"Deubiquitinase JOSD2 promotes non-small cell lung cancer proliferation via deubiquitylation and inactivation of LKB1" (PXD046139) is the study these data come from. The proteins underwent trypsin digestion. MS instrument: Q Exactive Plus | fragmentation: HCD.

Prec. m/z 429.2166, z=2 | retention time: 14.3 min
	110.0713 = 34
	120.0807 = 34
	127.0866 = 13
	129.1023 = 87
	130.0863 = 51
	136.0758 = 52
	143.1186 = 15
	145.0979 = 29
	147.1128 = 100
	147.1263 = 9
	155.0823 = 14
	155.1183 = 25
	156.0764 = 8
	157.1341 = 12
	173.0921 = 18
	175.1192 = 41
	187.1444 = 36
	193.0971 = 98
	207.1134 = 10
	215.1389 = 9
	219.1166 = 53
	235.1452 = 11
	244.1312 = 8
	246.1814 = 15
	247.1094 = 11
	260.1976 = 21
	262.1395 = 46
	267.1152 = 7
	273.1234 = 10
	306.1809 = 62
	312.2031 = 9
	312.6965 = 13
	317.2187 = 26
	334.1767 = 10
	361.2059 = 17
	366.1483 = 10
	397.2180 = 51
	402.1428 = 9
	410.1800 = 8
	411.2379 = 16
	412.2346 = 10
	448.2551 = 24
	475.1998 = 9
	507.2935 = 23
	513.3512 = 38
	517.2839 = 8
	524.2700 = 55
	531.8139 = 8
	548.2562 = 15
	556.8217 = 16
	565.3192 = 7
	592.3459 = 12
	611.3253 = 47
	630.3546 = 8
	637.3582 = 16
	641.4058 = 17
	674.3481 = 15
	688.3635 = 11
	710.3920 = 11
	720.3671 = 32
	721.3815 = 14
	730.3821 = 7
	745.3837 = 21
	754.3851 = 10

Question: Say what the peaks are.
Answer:
  147.1128 y1 +K
  246.1814 y2 +V
  317.2187 y3 +A
  448.2551 y4 +M
  611.3253 y5 +Y
  710.3920 y6 +V
  247.1094 b2 +M(ox)V
  410.1800 b3 +Y
  129.1023 y1-H2O
  130.0863 y1-NH3
  548.2562 b5-CH4SO
  219.1166 a2
  397.2180 parent-CH4SO++
  366.1483 internal YMA
  136.0758 imm. Y

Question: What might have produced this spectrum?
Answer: M(ox)VYMAVK (confidence 99%)